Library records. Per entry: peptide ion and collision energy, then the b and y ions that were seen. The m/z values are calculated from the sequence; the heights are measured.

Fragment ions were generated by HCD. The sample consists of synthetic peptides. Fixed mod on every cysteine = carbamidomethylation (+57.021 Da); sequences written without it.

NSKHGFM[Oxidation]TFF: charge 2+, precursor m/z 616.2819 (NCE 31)
166.086 64 y1
202.082 24 b2
313.155 100 y2
330.177 5 b3
409.684 20 b7 2+
414.202 19 y3
451.697 61 y7 2+
460.208 54 b8 2+
467.236 11 b4
524.258 13 b5
533.742 53 b9 2+
559.260 14 y9 2+
671.326 31 b6
818.361 61 b7
902.387 41 y7
919.409 30 b8
1030.481 12 y8
1066.477 10 b9

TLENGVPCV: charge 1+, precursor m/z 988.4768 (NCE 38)
215.139 30 b2
278.117 100 y2
344.182 7 b3
375.170 99 y3
515.246 14 b5

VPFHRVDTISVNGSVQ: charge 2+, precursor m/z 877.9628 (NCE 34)
147.076 100 y1
197.128 16 b2
246.145 40 y2
476.754 16 b8 2+
533.296 36 b9 2+
576.812 48 b10 2+
683.367 25 b12 2+
711.878 13 b13 2+
851.452 32 b7
952.500 13 b8
1065.584 24 b9
1152.616 27 b10
1365.727 17 b12

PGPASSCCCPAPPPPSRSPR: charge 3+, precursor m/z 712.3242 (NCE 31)
155.081 24 b2
175.119 3 y1
252.134 9 b3
323.171 19 b4
398.725 7 y7 2+
410.203 7 b5
447.251 12 y8 2+
495.778 53 y9 2+
531.296 4 y10 2+
579.823 19 y11 2+
659.838 11 y12 2+
739.853 19 y13 2+
796.442 5 y7
817.297 3 b8
819.869 30 y14 2+
863.385 54 y15 2+
888.884 5 b17 2+
893.495 9 y8
906.901 100 y16 2+
942.419 42 y17 2+
977.327 5 b9
990.548 9 y9
990.945 52 y18 2+
1019.456 91 y19 2+
1145.417 12 b11

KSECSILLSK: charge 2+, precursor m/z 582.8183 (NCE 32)
147.113 38 y1
216.134 32 b2
234.145 100 y2
345.177 7 b3
347.229 36 y3
353.165 3 b6 2+
409.707 3 b7 2+
410.733 1 y7 2+
460.313 25 y4
475.255 1 y8 2+
505.208 3 b4
509.766 2 b9 2+
573.397 5 y5
592.240 7 b5
660.429 12 y6
705.324 34 b6
818.408 51 b7
820.460 21 y7
931.492 36 b8
949.502 31 y8
1018.524 18 b9
1036.534 83 y9

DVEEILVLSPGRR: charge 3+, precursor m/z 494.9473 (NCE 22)
175.119 1 y1
215.103 14 b2
286.667 1 y5 2+
343.209 3 y6 2+
344.145 2 b3
392.743 4 y7 2+
449.285 10 y8 2+
473.188 2 b4
505.827 9 y9 2+
570.348 22 y10 2+
586.272 1 b5
634.870 100 y11 2+

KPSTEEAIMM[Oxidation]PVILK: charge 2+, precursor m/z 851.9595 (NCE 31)
147.113 55 y1
226.155 66 b2
260.197 90 y2
313.187 12 b3
373.281 52 y3
414.235 7 b4
494.244 7 b9 2+
543.277 15 b5
567.762 49 b10 2+
569.402 66 y5
616.289 10 b11 2+
665.823 26 b12 2+
672.320 19 b6
716.438 16 y6
722.365 7 b13 2+
743.357 27 b7
778.907 11 b14 2+
787.912 29 y14 2+
847.478 35 y7
856.441 57 b8
960.562 13 y8
987.482 52 b9
1031.599 24 y9
1134.517 100 b10
1160.642 15 y10
1289.684 7 y11
1330.638 24 b12
1390.732 9 y12
1443.722 23 b13
1477.764 22 y13
1556.806 6 b14
1574.817 18 y14

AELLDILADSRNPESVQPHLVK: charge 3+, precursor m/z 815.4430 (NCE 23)
147.113 8 y1
201.087 48 b2
246.181 4 y2
314.171 73 b3
427.255 19 b4
542.282 37 b5
567.319 14 y10 2+
593.377 21 y5
624.341 5 y11 2+
655.366 38 b6
702.391 7 y12 2+
745.907 29 y13 2+
768.450 17 b7
803.421 53 y14 2+
812.912 6 b15 2+
838.939 82 y15 2+
895.481 100 y16 2+
907.536 12 y8
952.023 36 y17 2+
1009.537 86 y18 2+
1066.079 31 y19 2+
1122.621 20 y20 2+
1311.690 9 b12

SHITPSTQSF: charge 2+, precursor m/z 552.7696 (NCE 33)
166.086 100 y1
225.098 59 b2
253.118 71 y2
338.182 44 b3
439.230 82 b4
470.230 7 b9 2+
536.283 6 b5
623.315 24 b6
666.309 7 y6
724.362 13 b7
852.421 24 b8
939.453 9 b9

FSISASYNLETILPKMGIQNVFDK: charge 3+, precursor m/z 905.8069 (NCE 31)
147.113 52 y1
235.108 60 b2
262.140 26 y2
348.192 9 b3
409.208 22 y3
435.224 10 b4
622.320 14 y5
638.840 15 y11 2+
695.382 11 y12 2+
750.378 19 y6
866.969 13 y15 2+
920.484 25 y8
923.511 9 y16 2+
980.532 22 y17 2+
1047.551 11 b19 2+
1051.524 22 y9
1062.064 12 y18 2+
1105.580 22 y19 2+
1141.099 12 y20 2+
1179.619 14 y10
1184.615 29 y21 2+
1276.672 100 y11
1326.658 9 b12
1389.756 27 y12
1502.840 12 y13

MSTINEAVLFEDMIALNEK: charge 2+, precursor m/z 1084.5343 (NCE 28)
276.155 7 y2
320.127 9 b3
390.198 33 y3
433.212 7 b4
503.282 22 y4
547.254 3 b5
574.320 46 y5
676.297 13 b6
687.404 12 y6
747.334 15 b7
818.444 14 y7
846.403 18 b8
933.471 24 y8
959.487 13 b9
1062.514 43 y9
1106.555 3 b10
1209.582 86 y10
1322.666 100 y11
1421.734 39 y12
1481.665 3 b13
1492.772 28 y13
1621.814 7 y14
1735.857 12 y15

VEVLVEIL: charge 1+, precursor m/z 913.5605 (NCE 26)
229.118 23 b2
245.186 7 y2
328.187 53 b3
441.271 100 b4
540.339 42 b5
669.382 95 b6
782.466 32 b7